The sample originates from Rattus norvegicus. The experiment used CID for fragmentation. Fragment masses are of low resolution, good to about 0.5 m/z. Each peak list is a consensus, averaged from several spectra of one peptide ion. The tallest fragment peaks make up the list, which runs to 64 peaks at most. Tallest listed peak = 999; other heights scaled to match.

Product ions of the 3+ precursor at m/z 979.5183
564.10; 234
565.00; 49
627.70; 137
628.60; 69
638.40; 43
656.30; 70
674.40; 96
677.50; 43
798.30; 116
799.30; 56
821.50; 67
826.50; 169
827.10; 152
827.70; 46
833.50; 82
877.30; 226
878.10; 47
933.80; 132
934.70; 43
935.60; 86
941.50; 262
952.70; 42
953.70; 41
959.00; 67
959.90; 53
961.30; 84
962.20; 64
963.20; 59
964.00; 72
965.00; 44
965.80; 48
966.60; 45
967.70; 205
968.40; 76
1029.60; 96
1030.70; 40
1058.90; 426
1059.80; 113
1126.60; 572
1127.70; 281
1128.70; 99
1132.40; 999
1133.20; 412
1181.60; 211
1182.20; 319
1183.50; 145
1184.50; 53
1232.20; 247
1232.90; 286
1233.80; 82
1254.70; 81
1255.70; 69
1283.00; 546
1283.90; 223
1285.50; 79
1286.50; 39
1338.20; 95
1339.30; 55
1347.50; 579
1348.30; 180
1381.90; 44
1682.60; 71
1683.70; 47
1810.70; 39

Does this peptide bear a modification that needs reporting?
None to report.

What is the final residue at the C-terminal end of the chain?
R, arginine.

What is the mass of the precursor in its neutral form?
The value is 2935.533 Da, the product of (m/z − 1.00728) and 3.

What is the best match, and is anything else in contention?
DKETTVFYSITGPGADKPPVGVFIIER [very high]

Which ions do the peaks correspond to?
564.10 -> y10++ | 656.30 -> b6-H2O | 674.40 -> b6 | 677.50 -> y5 | 798.30 -> y15++ | 821.50 -> b7 | 826.50 -> y16++ | 833.50 -> y7 | 877.30 -> y17++ | 933.80 -> y18++ | 941.50 -> y26+++ | 1029.60 -> y9 | 1030.70 -> y9 isotope | 1058.90 -> y20++ | 1126.60 -> y10 | 1127.70 -> y10 isotope | 1132.40 -> y21++ | 1181.60 -> y22++ | 1232.20 -> y23++ | 1254.70 -> y11 | 1255.70 -> y11 isotope | 1283.00 -> y24++ | 1285.50 -> b11 | 1286.50 -> b11 isotope | 1338.20 -> y25-H2O++ | 1347.50 -> y25++ | 1381.90 -> b26++ | 1682.60 -> b16 | 1683.70 -> b16 isotope | 1810.70 -> b17

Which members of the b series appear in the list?
b6, b7, b11, b16, b17 and b26.

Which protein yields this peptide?
Cadherin-1 (Cdh1, Q9R0T4), residues 187 to 213.